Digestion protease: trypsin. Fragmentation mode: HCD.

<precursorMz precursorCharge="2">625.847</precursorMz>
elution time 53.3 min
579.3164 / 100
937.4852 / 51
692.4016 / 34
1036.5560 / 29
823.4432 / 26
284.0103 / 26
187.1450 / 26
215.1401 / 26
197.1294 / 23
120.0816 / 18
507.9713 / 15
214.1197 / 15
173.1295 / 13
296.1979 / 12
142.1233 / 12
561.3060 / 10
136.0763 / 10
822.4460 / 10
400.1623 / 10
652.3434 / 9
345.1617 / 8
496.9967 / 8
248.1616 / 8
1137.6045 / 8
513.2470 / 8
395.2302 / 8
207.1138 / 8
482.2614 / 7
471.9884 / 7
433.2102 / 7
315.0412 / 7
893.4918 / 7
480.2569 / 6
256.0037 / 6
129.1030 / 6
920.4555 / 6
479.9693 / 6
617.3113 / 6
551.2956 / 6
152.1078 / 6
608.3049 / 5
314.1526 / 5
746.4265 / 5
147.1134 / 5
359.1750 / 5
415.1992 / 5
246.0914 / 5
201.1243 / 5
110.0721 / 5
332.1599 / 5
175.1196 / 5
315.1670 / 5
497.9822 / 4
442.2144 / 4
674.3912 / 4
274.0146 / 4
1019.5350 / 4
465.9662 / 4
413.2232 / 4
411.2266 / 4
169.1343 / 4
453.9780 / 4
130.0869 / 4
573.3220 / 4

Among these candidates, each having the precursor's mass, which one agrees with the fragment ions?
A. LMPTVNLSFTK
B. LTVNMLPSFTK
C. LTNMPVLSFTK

Best fit: B

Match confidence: firm, 99%
Ions assigned: imm F 120.08, y1-H2O 129.10, y1-NH3 130.09, y1 147.11, int. TV-CO 173.13, a2 187.15, b2-H2O 197.13, int. TV 201.12, int. VN 214.12, b2 215.14, int. NM 246.09, y2 248.16, b3-H2O 296.20, int. PSF-H2O 314.15, int. TVN 315.17, int. PSF 332.16, int. VNM 345.16, int. NML 359.18, y3 395.23, b4-NH3 411.23, int. PSFT 433.21, y4 482.26, y5-H2O 561.31, y5 579.32, y6-H2O 674.39, y6 692.40, y7 823.44, y8-NH3 920.46, y8 937.49, y9-NH3 1019.54, y9 1036.56, y10 1137.60